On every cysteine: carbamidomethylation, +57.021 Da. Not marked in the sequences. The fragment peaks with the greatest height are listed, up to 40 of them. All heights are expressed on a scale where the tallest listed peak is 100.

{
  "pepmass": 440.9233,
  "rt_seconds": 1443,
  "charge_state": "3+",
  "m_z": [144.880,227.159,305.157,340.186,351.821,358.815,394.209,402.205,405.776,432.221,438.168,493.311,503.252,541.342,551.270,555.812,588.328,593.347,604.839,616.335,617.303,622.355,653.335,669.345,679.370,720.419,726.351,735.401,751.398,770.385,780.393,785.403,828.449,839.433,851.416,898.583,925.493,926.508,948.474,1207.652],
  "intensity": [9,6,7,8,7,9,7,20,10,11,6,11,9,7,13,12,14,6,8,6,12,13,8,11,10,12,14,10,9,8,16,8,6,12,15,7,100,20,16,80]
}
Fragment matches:
y6	828.45
y7 +P	925.49
y9++ +GK	555.81
y10 +P	1207.65
b5	493.31
PIE internal	340.19
PGKPIE internal	622.36
Ranking:
1. LPGKPIEYYLK, probability 80%

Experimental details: Biological source: Periconia digitata. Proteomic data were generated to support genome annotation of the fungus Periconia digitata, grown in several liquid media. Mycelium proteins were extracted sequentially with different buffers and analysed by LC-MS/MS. Conditions of this sample: strain: Y3 (CNCM I-4278); material: mycelium. The proteins had been digested by trypsin. Measured on timsTOF Pro.